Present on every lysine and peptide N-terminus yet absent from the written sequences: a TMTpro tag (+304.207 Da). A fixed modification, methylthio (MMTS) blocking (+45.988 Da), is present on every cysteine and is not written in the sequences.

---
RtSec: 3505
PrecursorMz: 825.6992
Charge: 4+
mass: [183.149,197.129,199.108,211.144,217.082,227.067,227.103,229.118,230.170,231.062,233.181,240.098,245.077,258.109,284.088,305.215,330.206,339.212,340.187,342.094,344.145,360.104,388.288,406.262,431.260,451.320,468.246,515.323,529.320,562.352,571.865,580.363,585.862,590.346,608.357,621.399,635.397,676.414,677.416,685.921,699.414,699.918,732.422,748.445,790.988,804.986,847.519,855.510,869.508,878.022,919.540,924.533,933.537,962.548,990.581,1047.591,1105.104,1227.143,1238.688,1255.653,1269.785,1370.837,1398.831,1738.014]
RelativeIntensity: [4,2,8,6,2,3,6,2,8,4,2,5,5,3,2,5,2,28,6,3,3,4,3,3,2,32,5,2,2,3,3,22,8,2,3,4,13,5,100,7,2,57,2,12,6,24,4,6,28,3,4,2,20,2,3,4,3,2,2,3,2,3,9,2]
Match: TTTPRPVIVEPLEQLDDEDGLPEK (prob. 0.99)
Modifications: only the fixed ones
Chemical formula: C133[13C]14H241N31[15N]4O49
Error: -3.5 ppm
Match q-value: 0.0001
Organism: Homo sapiens
Measured neutral mass: 3298.768 Da
Specificity: one end was not made by the enzyme
Order not fixed by the main ion series: P4-R5, P6-V7, L15-D16
Assigned peaks: 677.42 = y_3, 699.92 = b_10^2, 451.32 = y_1, 339.21 = y_3^2, 869.51 = b_13^2, 804.99 = b_12^2, 580.36 = y_2, 933.54 = b_14^2, 635.40 = b_9^2, 748.45 = b_11^2, 1398.83 = b_10, 199.11 = int TP, 585.86 = b_8^2, 340.19 = int EPL, 227.10 = int EP, 211.14 = int PL, 305.22 = whole tag, 240.10 = int EQ-H2O, 245.08 = int DE, 468.25 = int PLEQ, 360.10 = int DDE, 183.15 = int PL-CO, 1047.59 = b_16^2, 231.06 = int DD, 847.52 = y_5, 1370.84 = a_10, 258.11 = int EQ, 562.35 = y_2-H2O, 608.36 = b_3, 344.15 = int LDD, 1105.10 = b_17^2, 406.26 = b_1, 1255.65 = b_20^2, 227.07 = int DE-H2O, 342.09 = int DDE-H2O, 1738.01 = b_13, 229.12 = int VE, 217.08 = int DE-CO, 529.32 = b_7^2, 197.13 = int PV, 1227.14 = b_19^2, 330.21 = y_3-H2O^2, 431.26 = b_5^2, 962.55 = y_6, 590.35 = b_3-H2O, 924.53 = b_14-H2O^2, 1269.79 = b_9

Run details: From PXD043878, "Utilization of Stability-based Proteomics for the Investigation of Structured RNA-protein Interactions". The sample comes from Homo sapiens. Experimental condition: strain: LNCaP; material: nuclear lysate. Digestion was done with trypsin. The spectra come from Orbitrap Exploris 480, and fragmentation was by HCD.